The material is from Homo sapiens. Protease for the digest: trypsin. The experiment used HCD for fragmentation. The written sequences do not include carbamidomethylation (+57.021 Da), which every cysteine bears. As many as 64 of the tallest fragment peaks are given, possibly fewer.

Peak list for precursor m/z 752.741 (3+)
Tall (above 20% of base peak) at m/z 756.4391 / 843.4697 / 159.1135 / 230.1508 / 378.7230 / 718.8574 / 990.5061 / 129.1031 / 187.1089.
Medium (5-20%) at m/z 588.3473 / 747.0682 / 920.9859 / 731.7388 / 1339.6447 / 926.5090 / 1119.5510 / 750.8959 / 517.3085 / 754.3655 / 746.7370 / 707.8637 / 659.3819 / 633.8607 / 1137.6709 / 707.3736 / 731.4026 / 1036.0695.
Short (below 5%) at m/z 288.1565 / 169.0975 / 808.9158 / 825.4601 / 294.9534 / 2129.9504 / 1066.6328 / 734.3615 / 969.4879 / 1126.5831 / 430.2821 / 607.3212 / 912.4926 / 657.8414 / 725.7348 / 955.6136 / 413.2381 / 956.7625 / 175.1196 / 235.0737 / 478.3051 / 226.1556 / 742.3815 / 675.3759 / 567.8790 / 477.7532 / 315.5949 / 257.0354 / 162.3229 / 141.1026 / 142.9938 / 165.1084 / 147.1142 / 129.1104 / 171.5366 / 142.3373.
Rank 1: SVTKPKPLSQAEM(+15.99)SPAASAAIR
Match confidence: 99%
PTMs: oxidation on M13
Chemical formula: C96H166N28O32S
Calculated mass: 2255.1944 Da
Organism: Homo sapiens
Measured neutral mass: 2255.201 Da
Order taken from the database: S1-V2, P5-Q10, A19-I21
Assigned peaks:
175.1196 y1
430.2821 y4
517.3085 y5
588.3473 y6
659.3819 y7
756.4391 y8
378.7230 y8²⁺
843.4697 y9
990.5061 y10
1119.5510 y11
920.9859 y18²⁺
187.1089 b2
288.1565 b3
1066.6328 b10
1137.6709 b11
633.8607 b12²⁺
707.3736 b13²⁺
750.8959 b14²⁺
825.4601 y9-H2O
413.2381 y9-H2O²⁺
926.5090 y10-CH4SO
1126.5831 y12-CH4SO
169.0975 b2-H2O
742.3815 b14-NH3²⁺
159.1135 a2
746.7370 p-H2O³⁺
747.0682 p-NH3³⁺
226.1556 int. KP
230.1508 int. TK
235.0737 int. M(+15.99)S